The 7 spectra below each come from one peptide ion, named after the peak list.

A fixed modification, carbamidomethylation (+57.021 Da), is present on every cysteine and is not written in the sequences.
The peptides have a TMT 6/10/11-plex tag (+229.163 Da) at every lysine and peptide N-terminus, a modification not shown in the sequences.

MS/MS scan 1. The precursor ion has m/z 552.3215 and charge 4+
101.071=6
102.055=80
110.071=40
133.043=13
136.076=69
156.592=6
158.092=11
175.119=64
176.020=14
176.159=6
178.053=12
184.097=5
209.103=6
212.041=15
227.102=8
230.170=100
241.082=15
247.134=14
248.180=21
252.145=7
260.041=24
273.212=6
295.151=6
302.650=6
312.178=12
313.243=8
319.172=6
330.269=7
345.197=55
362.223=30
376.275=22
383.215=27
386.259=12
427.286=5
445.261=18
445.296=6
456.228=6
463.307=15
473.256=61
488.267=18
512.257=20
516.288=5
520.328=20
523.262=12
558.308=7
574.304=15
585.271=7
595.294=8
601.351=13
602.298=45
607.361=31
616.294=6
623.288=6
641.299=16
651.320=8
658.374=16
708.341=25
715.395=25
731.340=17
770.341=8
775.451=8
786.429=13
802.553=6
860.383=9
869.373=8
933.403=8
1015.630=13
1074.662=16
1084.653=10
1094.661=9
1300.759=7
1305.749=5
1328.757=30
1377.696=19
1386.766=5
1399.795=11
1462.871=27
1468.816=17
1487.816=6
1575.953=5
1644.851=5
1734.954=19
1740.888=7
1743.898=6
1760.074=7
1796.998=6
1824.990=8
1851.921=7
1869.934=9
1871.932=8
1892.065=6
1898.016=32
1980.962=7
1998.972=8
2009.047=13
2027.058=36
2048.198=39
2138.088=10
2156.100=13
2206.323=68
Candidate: GKGGVTGSPEASISGSK
Confidence in the match: fairly confident
Close rivals: none close
Matched intensity: 21% | Taxon: Homo sapiens
Fragment ions:
376.275	y1
463.307	y2
520.328	y3
607.361	y4
1015.630	b7
1328.757	b10
1399.795	b11
445.296	y2-H2O
1084.653	b8-H2O
1468.816	b12-H2O
1300.759	a10
102.055	immonium E
230.170	tag ion

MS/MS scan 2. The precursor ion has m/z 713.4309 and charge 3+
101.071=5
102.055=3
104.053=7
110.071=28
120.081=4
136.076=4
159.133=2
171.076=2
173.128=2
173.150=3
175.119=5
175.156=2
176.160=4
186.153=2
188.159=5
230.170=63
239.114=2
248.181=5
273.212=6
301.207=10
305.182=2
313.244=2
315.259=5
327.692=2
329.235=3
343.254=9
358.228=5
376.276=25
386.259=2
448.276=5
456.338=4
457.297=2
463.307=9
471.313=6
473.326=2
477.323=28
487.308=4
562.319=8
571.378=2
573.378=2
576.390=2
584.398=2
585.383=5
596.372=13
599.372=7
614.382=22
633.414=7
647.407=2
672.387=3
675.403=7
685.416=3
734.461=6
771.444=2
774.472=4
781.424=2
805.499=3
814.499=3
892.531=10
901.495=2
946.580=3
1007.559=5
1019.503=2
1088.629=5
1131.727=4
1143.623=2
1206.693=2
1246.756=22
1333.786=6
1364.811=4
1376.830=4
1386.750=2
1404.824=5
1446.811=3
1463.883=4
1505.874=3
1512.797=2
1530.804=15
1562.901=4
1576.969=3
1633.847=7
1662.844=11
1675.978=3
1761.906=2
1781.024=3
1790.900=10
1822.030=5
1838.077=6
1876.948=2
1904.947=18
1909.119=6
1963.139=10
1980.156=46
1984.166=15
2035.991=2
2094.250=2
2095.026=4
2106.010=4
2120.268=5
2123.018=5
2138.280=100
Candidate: AFNLVKDSATGLSK
Confidence in the match: confident
Close rivals: none close
Matched intensity: 45% | Taxon: Homo sapiens
Fragment ions:
376.276	y1
463.307	y2
576.390	y3
633.414	y4
734.461	y5
805.499	y6
892.531	y7
1007.559	y8
1364.811	y9
1463.883	y10
1576.969	y11
1838.077	y13
301.207	b1
448.276	b2
562.319	b3
675.403	b4
774.472	b5
1131.727	b6
1246.756	b7
1333.786	b8
1404.824	b9
1505.874	b10
1562.901	b11
1675.978	b12
273.212	a1
647.407	a4
1376.830	a9
2138.280	precursor
120.081	immonium F
230.170	tag ion

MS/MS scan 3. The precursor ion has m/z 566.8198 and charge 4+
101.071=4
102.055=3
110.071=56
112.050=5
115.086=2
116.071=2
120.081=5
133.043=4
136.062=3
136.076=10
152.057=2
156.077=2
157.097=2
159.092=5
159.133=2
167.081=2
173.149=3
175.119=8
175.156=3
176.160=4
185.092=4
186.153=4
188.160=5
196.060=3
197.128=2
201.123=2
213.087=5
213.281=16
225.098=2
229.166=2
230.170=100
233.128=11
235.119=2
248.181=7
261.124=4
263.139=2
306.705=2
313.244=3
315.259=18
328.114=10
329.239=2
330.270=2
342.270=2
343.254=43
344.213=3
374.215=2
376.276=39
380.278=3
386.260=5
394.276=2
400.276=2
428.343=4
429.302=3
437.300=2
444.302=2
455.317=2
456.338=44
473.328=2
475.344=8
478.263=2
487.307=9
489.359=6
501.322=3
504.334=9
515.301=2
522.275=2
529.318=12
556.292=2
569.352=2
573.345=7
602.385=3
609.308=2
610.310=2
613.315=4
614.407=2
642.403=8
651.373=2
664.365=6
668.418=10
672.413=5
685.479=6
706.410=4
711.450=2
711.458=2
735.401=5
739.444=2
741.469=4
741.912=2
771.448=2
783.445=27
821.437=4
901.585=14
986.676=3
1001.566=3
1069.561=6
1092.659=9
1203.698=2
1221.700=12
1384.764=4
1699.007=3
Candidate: LLPDDPYEKACQK
Confidence in the match: confident
Close rivals: none close
Matched intensity: 52% | Taxon: Homo sapiens
Fragment ions:
376.276	y1
504.334	y2
664.365	y3
735.401	y4
1092.659	y5
1221.700	y6
1384.764	y7
343.254	b1
456.338	b2
668.418	b4
783.445	b5
487.307	y2-NH3
1203.698	y6-H2O
315.259	a1
428.343	a2
328.114	internal PDD
101.071	immonium Q
102.055	immonium E
133.043	immonium C(cam)
136.076	immonium Y
230.170	tag ion

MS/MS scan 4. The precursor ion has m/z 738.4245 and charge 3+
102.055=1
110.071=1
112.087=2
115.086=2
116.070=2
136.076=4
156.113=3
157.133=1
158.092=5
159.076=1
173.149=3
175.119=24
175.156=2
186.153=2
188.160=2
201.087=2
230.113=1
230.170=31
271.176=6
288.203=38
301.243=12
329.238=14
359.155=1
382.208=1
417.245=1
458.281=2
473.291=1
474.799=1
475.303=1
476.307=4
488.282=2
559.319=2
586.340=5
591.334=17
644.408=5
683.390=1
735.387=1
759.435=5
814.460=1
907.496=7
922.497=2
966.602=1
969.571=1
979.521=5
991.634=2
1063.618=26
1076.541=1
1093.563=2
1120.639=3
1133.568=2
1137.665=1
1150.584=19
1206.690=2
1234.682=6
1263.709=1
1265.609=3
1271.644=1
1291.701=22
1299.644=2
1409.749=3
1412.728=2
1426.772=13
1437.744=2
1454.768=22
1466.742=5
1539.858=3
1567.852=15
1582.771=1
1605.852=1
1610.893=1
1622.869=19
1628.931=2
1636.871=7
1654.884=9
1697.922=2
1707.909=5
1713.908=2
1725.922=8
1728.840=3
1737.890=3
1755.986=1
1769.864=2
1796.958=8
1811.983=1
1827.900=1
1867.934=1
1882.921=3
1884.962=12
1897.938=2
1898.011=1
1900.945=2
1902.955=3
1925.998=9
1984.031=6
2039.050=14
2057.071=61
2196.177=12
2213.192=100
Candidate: VEQPPPPRNPLDGSVLLR
Confidence in the match: confident
Close rivals: none close
Matched intensity: 23% | Taxon: Homo sapiens
Fragment ions:
175.119	y1
288.203	y2
644.408	y6
759.435	y7
969.571	y9
814.460	y15++
1755.986	y16
329.238	b1
458.281	b2
586.340	b3
683.390	b4
1713.908	b14
158.092	y1-NH3
271.176	y2-NH3
1610.893	y15-NH3
301.243	a1
102.055	immonium E
112.087	immonium R-NH3
230.170	tag ion

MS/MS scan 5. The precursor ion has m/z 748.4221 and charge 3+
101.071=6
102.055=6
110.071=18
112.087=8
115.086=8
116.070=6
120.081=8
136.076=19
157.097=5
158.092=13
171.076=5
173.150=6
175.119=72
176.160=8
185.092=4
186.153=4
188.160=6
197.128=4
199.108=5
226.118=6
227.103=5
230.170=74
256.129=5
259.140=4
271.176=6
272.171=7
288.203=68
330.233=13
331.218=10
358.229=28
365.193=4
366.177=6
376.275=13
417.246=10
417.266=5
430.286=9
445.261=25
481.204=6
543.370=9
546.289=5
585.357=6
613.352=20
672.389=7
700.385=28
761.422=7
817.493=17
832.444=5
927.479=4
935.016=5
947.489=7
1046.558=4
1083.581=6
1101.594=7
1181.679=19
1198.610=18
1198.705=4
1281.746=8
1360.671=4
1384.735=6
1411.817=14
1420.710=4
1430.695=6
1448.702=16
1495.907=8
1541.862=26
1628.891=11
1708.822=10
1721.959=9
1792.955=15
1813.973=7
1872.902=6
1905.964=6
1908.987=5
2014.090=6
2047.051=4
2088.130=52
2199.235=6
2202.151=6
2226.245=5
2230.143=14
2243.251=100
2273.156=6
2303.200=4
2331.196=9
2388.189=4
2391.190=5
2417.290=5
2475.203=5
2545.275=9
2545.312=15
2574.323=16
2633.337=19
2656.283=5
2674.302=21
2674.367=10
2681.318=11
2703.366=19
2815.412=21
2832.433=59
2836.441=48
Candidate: TVLCEGGVPQRPVVFVTR
Confidence in the match: confident
Close rivals: none close
Matched intensity: 30% | Taxon: Homo sapiens
Fragment ions:
175.119	y1
817.493	y7
1198.705	y10
1411.817	y13
1813.973	y16
331.218	b1
430.286	b2
543.370	b3
832.444	b5
1721.959	b14
935.016	b15++
158.092	y1-NH3
259.140	y2-NH3
1181.679	y10-NH3
2243.251	precursor
101.071	immonium Q
102.055	immonium E
112.087	immonium R-NH3
120.081	immonium F
230.170	tag ion

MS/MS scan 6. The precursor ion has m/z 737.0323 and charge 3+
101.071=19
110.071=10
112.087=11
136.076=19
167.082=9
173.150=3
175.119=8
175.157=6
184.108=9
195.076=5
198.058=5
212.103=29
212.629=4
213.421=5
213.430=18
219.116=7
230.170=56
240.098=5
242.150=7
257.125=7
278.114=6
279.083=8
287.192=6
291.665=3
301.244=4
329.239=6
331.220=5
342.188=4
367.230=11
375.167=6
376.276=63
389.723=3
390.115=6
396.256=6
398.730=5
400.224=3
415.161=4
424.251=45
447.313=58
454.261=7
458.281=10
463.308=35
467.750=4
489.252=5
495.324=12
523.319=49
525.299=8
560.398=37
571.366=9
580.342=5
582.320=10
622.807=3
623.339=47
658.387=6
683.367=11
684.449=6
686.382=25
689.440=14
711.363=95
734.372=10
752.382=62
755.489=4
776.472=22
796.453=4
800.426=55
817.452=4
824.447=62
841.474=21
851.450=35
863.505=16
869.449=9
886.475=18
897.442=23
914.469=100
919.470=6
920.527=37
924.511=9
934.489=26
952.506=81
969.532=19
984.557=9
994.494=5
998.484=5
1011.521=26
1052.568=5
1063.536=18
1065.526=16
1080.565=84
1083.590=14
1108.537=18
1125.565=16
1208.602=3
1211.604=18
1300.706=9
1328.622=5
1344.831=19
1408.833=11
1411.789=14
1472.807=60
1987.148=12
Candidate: HSAGELQQMM(+15.99)VECSK
Confidence in the match: confident
Close rivals: none close
Matched intensity: 43% | Taxon: Homo sapiens
Fragment ions:
376.276	y1
463.308	y2
623.339	y3
752.382	y4
851.450	y5
998.484	y6
367.230	b1
454.261	b2
525.299	b3
582.320	b4
291.665	b4++
711.363	b5
824.447	b6
952.506	b7
1080.565	b8
1211.604	b9
734.372	y4-H2O
1065.526	y7-CH4SO
934.489	b7-H2O
467.750	b7-H2O++
1063.536	b8-NH3
683.367	a5
796.453	a6
924.511	a7
1052.568	a8
101.071	immonium Q
110.071	immonium H
230.170	tag ion

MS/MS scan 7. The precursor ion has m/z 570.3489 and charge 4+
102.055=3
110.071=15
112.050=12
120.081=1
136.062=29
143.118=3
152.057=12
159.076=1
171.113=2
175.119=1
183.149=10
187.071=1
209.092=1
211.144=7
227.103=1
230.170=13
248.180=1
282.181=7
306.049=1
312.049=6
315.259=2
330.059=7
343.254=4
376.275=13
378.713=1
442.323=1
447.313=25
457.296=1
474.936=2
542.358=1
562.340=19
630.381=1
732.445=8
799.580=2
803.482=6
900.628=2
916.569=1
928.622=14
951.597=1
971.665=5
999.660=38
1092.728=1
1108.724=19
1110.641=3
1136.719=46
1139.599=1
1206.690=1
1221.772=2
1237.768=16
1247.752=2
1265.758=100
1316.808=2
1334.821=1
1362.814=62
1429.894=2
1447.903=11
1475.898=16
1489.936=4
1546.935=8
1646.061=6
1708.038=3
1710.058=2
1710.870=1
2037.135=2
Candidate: IVKEAHEPLAVADAK
Confidence in the match: confident
Close rivals: none close
Matched intensity: 82% | Taxon: Homo sapiens
Fragment ions:
376.275	y1
447.313	y2
562.340	y3
732.445	y5
803.482	y6
916.569	y7
343.254	b1
442.323	b2
799.580	b3
928.622	b4
999.660	b5
1136.719	b6
1265.758	b7
1362.814	b8
1475.898	b9
1546.935	b10
1247.752	b7-H2O
315.259	a1
900.628	a4
971.665	a5
1108.724	a6
1237.768	a7
1334.821	a8
1447.903	a9
143.118	internal AV-CO
159.076	internal AD-CO
171.113	internal AV
183.149	internal PL-CO
187.071	internal AD
209.092	internal EP-H2O
211.144	internal PL
227.103	internal EP
282.181	internal PLA
102.055	immonium E
110.071	immonium H
230.170	tag ion

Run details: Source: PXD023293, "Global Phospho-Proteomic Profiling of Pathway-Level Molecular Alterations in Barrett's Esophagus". Taxon: Homo sapiens. Digestion protease: trypsin. The experiment used Q Exactive HF-X as its mass spectrometer. Charge deconvolution was applied to those fragments whose charge was readable.